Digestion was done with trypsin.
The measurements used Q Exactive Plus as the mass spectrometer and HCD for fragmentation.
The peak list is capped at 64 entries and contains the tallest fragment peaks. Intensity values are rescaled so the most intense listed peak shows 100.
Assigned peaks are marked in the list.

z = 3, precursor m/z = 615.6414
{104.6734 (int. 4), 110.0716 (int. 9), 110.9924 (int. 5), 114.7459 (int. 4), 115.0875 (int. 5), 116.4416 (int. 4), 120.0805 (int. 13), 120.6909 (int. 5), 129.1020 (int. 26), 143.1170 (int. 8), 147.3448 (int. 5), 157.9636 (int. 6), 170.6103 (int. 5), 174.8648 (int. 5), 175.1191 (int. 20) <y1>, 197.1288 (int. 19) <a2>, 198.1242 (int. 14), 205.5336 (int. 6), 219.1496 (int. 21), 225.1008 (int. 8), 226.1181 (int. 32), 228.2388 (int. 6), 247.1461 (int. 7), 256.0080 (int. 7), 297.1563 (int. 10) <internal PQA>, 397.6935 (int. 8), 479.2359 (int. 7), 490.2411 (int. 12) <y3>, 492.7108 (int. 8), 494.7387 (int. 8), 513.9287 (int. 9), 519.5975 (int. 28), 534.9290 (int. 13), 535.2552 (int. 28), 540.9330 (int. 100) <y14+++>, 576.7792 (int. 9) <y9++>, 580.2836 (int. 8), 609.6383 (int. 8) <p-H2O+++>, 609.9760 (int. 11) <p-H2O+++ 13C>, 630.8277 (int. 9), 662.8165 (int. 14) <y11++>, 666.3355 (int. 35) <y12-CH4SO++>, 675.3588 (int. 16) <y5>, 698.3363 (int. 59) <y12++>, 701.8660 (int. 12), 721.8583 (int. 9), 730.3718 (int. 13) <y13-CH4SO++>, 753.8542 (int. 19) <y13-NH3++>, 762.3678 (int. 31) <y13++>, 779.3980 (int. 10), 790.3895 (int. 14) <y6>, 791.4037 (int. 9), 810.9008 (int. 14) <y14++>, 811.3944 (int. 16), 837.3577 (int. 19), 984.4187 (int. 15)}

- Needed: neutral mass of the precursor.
  A neutral mass of 1843.902 Da follows from (m/z − 1.00728) × 3.

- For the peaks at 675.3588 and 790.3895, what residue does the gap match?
  The gap equals 115.0307 and corresponds to aspartate (D), which has a residue mass of 115.0269.

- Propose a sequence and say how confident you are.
  (pyro)-QIPQATASM(ox)KDGKWER (confidence 90%)